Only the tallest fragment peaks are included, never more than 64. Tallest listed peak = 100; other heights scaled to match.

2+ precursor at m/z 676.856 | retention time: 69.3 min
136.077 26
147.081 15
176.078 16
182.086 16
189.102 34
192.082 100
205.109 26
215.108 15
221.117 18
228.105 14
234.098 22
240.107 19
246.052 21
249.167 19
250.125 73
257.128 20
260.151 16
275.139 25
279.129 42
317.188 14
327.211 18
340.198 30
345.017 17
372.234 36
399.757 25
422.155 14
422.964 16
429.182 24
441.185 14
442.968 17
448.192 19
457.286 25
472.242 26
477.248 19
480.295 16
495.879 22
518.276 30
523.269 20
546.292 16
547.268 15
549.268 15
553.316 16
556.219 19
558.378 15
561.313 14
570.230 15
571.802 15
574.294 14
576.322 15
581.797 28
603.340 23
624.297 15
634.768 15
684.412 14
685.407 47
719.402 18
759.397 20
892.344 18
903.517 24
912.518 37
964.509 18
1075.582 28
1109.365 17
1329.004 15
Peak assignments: [(136.077, "imm. Y"), (250.125, "a2"), (340.198, "y4-H2O"), (441.185, "b3"), (457.286, "y5"), (556.219, "b4"), (684.412, "y8"), (912.518, "y10"), (1075.582, "y11")]
Proposed sequence: NYYDIGVAVGGPK, probability 90%
Chemical formula: C62H93N15O19
Theoretical neutral mass: 1351.6772 Da
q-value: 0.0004
Precursor neutral mass: 1351.697 Da
Residues the ladder does not order: N1-Y2, G6-A8, V9-K13

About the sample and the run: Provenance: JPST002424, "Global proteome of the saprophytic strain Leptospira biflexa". Sample details: organism: Leptospira biflexa; strain: serovar Patoc strain Patoc 1 (Paris); fraction: gel section 9. Digested with trypsin. Mass spectrometer: Q Exactive.